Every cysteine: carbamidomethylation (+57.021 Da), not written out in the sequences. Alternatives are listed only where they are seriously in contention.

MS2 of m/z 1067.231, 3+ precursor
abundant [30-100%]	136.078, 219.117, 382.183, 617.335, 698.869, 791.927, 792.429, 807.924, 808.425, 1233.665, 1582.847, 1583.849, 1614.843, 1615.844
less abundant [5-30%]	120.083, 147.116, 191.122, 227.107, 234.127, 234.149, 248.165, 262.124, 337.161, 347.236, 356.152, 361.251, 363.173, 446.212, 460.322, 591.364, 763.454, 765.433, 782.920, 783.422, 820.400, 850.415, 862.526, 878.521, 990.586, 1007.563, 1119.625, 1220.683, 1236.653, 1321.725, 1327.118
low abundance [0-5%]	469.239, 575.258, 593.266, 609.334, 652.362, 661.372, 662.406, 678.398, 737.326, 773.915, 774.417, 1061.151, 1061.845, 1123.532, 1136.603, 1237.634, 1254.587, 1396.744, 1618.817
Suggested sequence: GGKPKVLVSYKGENKAFYPEEISSMVLTK - fairly high
PTMs: none | Elemental formula: C146H235N35O43S | Matched intensity: 52% | Bonds covered: 13 of 28 | Protein: Heat shock 70 kDa protein 1-like (HSPA1L, P34931) | Measured neutral mass: 3198.671 Da
Peak assignments: {"120.083": "imm(F)", "136.078": "imm(Y)", "147.116": "y1", "248.165": "y2", "356.152": "int. PEE", "361.251": "y3", "382.183": "int. AFY", "460.322": "y4", "469.239": "int. PEEI", "591.364": "y5", "617.335": "y11^2", "661.372": "y6-NH3", "678.398": "y6", "698.869": "y12^2", "765.433": "y7", "807.924": "y14^2", "808.425": "y14^2 iso1", "878.521": "y8", "1007.563": "y9", "1136.603": "y10", "1233.665": "y11", "1614.843": "y14", "1615.844": "y14 iso1"}

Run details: This one is from Homo sapiens. These are HCD spectra.